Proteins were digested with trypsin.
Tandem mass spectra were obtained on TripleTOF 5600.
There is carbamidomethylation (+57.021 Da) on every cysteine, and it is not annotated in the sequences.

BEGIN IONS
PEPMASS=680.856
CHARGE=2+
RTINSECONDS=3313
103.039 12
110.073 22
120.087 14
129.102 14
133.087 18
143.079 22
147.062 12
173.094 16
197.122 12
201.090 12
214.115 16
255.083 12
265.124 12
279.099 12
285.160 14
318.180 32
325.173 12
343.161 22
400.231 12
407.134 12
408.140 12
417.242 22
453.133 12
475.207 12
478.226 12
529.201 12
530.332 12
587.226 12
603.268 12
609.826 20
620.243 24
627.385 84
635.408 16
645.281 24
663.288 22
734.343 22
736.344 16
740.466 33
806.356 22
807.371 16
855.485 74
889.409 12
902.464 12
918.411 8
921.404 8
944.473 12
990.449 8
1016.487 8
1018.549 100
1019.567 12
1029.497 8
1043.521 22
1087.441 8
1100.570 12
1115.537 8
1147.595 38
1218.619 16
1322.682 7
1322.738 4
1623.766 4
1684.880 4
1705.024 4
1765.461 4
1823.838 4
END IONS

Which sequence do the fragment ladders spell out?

Charge 2+ and m/z 680.856 put the neutral mass of the precursor at 1359.697 Da.

With water plus a proton (19.018) as the starting point, the y ladder from the C-terminus reads:
y 318.180: +299.162 = a gap, perhaps L/I + W
y 417.242: +99.062 = V
y 530.332: +113.090 = L/I
y 627.385: +97.053 = P
y 740.466: +113.081 = L/I
y 855.485: +115.019 = D
y 1018.549: +163.064 = Y
y 1147.595: +129.046 = E
y 1218.619: +71.024 = A
Remainder from the last y ion to MH+: 142.09 = tentatively A + A

Reading the b ions from the N-terminus, with a proton (1.007) as the start:
b2 143.079: +142.072 = tentatively A + A
b3 214.115: +71.036 = A
b4 343.161: +129.046 = E
b 734.343: +391.182 = a gap, not read here
b 944.473: +210.130 = a gap, perhaps L/I + P
b 1100.570: +156.097 = a gap, perhaps R, or G + V
The gap from the last b ion to the whole peptide (MH+, less water) is 242.12, which corresponds to a gap, perhaps E + L/I, or K + N

From b 1100.570, y 318.180 and the neutral mass: 57.04 = G

Sequence with mass gaps: (142.072 Da)AEYDLPLVG(242.12 Da). I and L are not distinguished.

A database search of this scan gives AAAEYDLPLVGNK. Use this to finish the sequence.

AA weighs 142.074, for the gap of 142.072.
NK weighs 242.138, for the gap of 242.12.
Total: 1359.703 Da calculated, 1359.697 Da from the precursor.

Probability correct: 99%
Peaks accounted for: 129.10 = y1-H2O, 143.08 = b2, 214.12 = b3, 279.10 = YD internal, 318.18 = y3, 343.16 = b4, 408.14 = EYD internal, 417.24 = y4, 530.33 = y5, 609.83 = y11++, 627.39 = y6, 734.34 = b7, 740.47 = y7, 855.49 = y8, 944.47 = b9, 1018.55 = y9, 1043.52 = b10, 1100.57 = b11, 1147.60 = y10, 1218.62 = y11